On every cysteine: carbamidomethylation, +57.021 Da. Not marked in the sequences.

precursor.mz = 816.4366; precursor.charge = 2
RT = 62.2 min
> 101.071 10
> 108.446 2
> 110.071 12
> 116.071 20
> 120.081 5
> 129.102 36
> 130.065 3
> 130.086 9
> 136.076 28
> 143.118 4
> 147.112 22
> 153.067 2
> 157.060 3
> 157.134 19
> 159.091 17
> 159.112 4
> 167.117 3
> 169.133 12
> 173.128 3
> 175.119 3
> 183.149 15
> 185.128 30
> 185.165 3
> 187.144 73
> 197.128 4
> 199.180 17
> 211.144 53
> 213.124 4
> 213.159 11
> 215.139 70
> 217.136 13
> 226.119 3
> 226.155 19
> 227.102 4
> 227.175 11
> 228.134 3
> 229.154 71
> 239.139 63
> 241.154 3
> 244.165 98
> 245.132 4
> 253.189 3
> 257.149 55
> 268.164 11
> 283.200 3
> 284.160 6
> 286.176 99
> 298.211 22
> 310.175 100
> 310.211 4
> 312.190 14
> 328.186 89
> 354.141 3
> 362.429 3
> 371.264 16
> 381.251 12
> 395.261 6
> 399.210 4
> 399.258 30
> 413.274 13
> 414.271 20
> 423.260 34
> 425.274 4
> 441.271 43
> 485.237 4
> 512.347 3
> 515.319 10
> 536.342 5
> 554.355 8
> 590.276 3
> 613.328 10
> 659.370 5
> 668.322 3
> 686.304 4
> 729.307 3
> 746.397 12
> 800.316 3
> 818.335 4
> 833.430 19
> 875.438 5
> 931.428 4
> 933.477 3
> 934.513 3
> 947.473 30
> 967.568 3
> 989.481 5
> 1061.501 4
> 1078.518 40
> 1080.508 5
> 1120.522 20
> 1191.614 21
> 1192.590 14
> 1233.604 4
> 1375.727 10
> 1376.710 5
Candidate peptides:
  [+42.0106]-TIALIMNSSGSTGLPK 85%
PTMs: acetylation on the N-terminus
Chemical formula: C70H122N18O24S
Error: -0.8 ppm
Share of listed intensity explained: 64%
Bonds covered: 12 of 15
Neutral mass: 1630.859 Da
Residues the ladder does not order: T1-I2, G10-S11, G13-L14
Labelled peaks: 310.175 = b3-H2O, 244.165 = y2, 328.186 = b3, 229.154 = a2, 239.139 = b2-H2O, 257.149 = b2, 211.144 = int(LP), 441.271 = b4, 1078.518 = y11, 129.102 = y1-H2O, 423.260 = b4-H2O, 185.128 = int(IA), 947.473 = y10, 147.112 = y1, 298.211 = int(IAL), 1191.614 = y12, 116.071 = a1, 414.271 = y4, 226.155 = y2-H2O, 157.134 = int(IA-CO), 833.430 = y9, 199.180 = int(LI-CO), 183.149 = int(LP-CO), 413.274 = a4, 217.136 = int(IM-CO), 746.397 = y8, 268.164 = int(GLP), 227.175 = int(LI), 515.319 = y5, 1375.727 = y14, 130.086 = y1-NH3, 554.355 = b5, 536.342 = b5-H2O, 659.370 = y7, 1061.501 = y11-NH3, 245.132 = int(IM)

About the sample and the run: Digestion protease: trypsin. These are HCD spectra acquired on Q Exactive.